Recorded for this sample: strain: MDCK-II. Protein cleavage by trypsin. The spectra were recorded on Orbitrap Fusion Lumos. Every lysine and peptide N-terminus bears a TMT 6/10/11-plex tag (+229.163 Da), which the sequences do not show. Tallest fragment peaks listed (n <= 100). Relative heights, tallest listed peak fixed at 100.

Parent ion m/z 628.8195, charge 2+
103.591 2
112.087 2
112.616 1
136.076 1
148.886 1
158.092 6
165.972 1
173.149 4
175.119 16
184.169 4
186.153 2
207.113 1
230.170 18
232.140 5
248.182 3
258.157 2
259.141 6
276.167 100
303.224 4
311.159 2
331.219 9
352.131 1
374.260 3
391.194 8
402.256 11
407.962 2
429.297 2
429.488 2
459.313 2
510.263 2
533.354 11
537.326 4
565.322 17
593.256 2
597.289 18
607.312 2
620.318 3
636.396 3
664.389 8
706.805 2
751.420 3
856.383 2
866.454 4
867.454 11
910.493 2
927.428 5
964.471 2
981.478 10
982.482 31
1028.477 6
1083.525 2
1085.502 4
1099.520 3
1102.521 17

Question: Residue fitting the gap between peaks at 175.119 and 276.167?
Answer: The two peaks differ by 101.048; this matches threonine (T), residue mass 101.048.

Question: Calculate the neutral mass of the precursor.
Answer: The value is 1255.624 Da, the product of (m/z − 1.00728) and 2.

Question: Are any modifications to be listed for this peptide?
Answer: No, none to report.

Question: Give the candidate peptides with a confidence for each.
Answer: TAYVSDDTR
Probability correct: 99%

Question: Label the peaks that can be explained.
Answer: 175.119 = y1 | 276.167 = y2 | 391.194 = y3 | 593.256 = y5 | 331.219 = b1 | 402.256 = b2 | 565.322 = b3 | 664.389 = b4 | 751.420 = b5 | 866.454 = b6 | 981.478 = b7 | 158.092 = y1-NH3 | 258.157 = y2-H2O | 259.141 = y2-NH3 | 303.224 = a1 | 374.260 = a2 | 537.326 = a3 | 636.396 = a4 | 112.087 = Imm-R-NH3 | 136.076 = Imm-Y | 230.170 = intact tag

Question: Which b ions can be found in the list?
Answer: b1, b2, b3, b4, b5, b6 and b7.

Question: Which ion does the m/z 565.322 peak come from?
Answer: Peak m/z 565.322 -> b3: the first 3 residues (TAY), charge 1+.